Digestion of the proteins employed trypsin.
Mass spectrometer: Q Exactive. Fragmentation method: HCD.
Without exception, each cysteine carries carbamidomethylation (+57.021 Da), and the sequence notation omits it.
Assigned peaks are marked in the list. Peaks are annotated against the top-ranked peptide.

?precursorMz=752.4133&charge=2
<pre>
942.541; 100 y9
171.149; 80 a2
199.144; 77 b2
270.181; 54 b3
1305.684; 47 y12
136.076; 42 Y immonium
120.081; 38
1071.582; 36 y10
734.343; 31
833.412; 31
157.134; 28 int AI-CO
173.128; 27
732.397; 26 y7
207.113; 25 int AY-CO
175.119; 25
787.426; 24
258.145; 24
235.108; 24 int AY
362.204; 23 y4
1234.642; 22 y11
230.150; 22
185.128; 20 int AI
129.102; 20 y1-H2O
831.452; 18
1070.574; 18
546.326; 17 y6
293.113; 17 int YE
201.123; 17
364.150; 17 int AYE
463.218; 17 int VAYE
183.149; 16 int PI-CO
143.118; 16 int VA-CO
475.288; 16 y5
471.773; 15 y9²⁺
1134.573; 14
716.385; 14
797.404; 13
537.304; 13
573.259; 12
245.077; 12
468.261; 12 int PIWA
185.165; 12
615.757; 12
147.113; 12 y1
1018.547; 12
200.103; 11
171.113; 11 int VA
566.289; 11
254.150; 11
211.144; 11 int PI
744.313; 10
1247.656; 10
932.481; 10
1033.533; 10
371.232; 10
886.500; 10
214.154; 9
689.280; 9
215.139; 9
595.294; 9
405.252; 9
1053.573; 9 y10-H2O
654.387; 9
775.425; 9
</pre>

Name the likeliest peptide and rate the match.
VVAYEPIWAIGTGK
Confidence in the match: confident